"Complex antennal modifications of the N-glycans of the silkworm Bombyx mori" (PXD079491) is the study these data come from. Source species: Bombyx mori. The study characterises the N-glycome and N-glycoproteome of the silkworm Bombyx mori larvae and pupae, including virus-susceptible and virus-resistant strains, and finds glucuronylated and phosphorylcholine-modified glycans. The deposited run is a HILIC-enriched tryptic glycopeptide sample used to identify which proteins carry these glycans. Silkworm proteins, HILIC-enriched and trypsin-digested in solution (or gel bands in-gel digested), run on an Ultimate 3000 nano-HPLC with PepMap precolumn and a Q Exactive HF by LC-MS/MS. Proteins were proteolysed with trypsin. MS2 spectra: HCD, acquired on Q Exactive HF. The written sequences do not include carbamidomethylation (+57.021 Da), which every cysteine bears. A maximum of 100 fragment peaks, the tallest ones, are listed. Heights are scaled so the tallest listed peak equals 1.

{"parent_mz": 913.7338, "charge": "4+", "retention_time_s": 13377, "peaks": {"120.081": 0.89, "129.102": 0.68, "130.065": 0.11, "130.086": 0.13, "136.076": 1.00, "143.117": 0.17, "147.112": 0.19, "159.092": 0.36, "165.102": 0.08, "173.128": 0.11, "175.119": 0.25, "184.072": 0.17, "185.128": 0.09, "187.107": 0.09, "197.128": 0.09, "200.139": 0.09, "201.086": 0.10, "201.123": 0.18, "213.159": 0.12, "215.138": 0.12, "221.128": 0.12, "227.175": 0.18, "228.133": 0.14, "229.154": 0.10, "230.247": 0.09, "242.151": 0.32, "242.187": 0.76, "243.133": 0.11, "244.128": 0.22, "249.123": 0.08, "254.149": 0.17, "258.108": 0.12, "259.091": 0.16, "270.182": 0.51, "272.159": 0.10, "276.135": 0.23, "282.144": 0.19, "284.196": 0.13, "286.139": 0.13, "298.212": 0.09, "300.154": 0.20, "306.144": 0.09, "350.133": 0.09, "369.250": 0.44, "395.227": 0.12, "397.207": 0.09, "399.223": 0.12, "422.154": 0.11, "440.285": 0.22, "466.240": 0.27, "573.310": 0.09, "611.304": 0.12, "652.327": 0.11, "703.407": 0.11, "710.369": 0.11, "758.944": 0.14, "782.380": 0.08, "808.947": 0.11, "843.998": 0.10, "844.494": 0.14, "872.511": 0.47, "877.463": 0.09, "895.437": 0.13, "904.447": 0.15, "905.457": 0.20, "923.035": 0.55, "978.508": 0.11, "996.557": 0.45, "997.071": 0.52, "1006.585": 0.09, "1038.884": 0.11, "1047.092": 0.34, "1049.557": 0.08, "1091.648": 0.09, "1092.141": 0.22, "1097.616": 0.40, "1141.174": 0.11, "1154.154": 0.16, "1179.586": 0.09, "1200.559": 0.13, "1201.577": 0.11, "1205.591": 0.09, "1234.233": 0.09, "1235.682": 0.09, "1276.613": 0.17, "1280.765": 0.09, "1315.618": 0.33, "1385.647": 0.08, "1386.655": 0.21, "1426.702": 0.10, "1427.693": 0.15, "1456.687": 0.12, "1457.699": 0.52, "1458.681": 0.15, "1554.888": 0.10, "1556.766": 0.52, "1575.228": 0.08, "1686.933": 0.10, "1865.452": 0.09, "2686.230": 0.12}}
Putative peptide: EEYVQFAEWYLTTFTGGILDVLLRILDQYR - fairly confident
Mods: none
Formula: C172H255N39O49
Theoretical neutral mass: 3650.8661 Da
Mass error: +10.9 ppm
Matched intensity: 33%
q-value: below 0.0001
Precursor neutral mass: 3650.906 Da
Stretches of unproven order: V4-W9, G17-I18, L19-D27, Q28-Y29
Peaks accounted for: Imm-F at 120.081; Imm-Y at 136.076; Imm-W at 159.092; y1 at 175.119; internal GGI at 228.133; b2 at 259.091; internal GIL at 284.196; internal FTG at 306.144; internal GILD at 399.223; b3 at 422.154; y3 at 466.240; y12++ at 758.944; y14++ at 843.998; y14++ iso1 at 844.494; y15++ at 872.511; y16++ at 923.035; y17++ at 996.557; y18++ at 1047.092; y19++ at 1097.616; y20++ at 1154.154; y21++ at 1235.682; b11 at 1458.681